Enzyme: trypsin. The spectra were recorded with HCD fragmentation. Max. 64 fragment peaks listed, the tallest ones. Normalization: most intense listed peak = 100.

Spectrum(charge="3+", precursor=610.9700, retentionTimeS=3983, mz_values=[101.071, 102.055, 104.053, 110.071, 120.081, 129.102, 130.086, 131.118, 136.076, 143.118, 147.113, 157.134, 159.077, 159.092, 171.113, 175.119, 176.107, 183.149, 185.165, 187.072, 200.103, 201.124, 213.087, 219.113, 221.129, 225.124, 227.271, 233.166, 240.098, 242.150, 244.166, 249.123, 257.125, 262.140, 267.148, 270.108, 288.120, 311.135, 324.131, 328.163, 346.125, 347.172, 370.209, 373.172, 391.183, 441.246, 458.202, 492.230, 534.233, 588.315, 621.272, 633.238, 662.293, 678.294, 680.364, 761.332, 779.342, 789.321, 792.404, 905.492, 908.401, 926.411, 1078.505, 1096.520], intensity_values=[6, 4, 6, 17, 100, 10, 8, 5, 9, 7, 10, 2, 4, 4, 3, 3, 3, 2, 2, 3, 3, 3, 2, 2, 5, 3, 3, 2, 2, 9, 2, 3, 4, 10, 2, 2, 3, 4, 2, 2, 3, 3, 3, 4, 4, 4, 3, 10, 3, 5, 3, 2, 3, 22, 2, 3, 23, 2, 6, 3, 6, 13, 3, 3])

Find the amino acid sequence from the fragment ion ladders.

For precursor m/z 610.9700 and charge 3+: neutral mass 1829.888 Da.

y ladder as read from the C-terminus, with water plus a proton (19.018) as the base:
y1 147.113: +128.095 = K
y2 262.140: +115.027 = D
y3 391.183: +129.043 = E
y4 492.230: +101.047 = T
y5 621.272: +129.042 = E
y6 678.294: +57.022 = G
y7 779.342: +101.048 = T
y8 926.411: +147.069 = F
y10 1096.520: +170.109 = maybe A + V, or G + L/I; order not shown
Step from the final y ion to the whole peptide (MH+): 734.38 = an unread stretch

The b ladder begins at 1.007 (a proton) and is read from the N-terminus:
b2 242.150: +241.143 = maybe L/I + Q; order not shown
b3 370.209: +128.059 = Q
b4 441.246: +71.037 = A
b5 588.315: +147.069 = F
b7 792.404: +204.089 = maybe F + G; order not shown
b8 905.492: +113.088 = L/I

Joining the ladders at b 588.315 and y 1096.520: 147.07 = F
Joining the ladders at b 792.404 and y 1096.520: 57.02 = G

From these steps alone: (241.143 Da)QAFFGLFTGETEDK. Mass does not tell L from I, so L stands for either.

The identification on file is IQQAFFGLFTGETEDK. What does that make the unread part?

Gap 241.143 -> IQ (241.143)
Whole peptide: calculated 1829.884 Da, measured 1829.888.

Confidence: secure
Peak assignments: 147.11 y1 | 262.14 y2 | 391.18 y3 | 492.23 y4 | 621.27 y5 | 678.29 y6 | 779.34 y7 | 926.41 y8 | 1096.52 y10 | 242.15 b2 | 370.21 b3 | 441.25 b4 | 588.32 b5 | 792.40 b7 | 905.49 b8 | 129.10 y1-H2O | 130.09 y1-NH3 | 373.17 y3-H2O | 761.33 y7-H2O | 908.40 y8-H2O | 1078.51 y10-H2O | 225.12 b2-NH3 | 143.12 int. GL-CO | 159.08 int. TG | 171.11 int. GL | 187.07 int. GE | 200.10 int. QA | 219.11 int. AF | 221.13 int. FT-CO | 249.12 int. FT | 257.13 int. QQ | 270.11 int. TGE-H2O | 288.12 int. TGE | 328.16 int. QQA | 346.13 int. TED | 347.17 int. QAF | 101.07 imm Q | 102.06 imm E | 120.08 imm F